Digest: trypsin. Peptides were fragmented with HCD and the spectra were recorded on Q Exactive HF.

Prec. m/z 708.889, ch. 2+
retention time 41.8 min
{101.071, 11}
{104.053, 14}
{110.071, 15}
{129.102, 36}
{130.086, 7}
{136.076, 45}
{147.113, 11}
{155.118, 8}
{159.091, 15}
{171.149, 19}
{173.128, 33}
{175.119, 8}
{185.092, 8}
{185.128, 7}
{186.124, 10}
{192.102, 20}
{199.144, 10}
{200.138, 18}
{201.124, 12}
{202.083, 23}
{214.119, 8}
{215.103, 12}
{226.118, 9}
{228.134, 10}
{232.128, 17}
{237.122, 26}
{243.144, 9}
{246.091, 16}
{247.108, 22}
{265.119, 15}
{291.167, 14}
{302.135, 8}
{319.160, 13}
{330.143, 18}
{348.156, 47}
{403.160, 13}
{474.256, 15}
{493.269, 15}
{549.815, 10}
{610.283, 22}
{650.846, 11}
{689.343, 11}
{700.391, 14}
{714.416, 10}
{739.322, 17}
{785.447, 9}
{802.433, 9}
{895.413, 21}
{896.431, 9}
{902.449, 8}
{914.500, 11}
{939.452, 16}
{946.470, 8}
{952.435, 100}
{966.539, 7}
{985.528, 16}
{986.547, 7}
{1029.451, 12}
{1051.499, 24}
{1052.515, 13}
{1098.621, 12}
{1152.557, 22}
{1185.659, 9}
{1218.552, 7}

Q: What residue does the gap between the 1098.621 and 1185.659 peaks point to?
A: That is a gap of 87.038, so it matches serine (S) (residue mass 87.032).

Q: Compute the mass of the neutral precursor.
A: The value is 1415.763 Da, the product of (m/z − 1.00728) and 2.

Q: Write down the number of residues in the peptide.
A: It has 13 residues.

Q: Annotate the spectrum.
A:
- y2, 232.128
- y3, 319.160
- b2, 243.144
- b6, 714.416
- b7, 785.447
- b8, 914.500
- b9, 985.528
- b9++, 493.269
- b10, 1098.621
- b10++, 549.815
- b11, 1185.659
- y2-H2O, 214.119
- y2-NH3, 215.103
- y3-NH3, 302.135
- b2-NH3, 226.118

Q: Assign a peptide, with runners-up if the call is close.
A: NKKTELAEALSNV (98%)
Apparently also in the isolation window: YTTVGGVEGFDGSK (2+, m/z 708.84): y1 147.113, b2 265.119, y3 291.167, y6 610.283, y7 739.322, y9 895.413, y10 952.435, y11 1051.499, y12 1152.557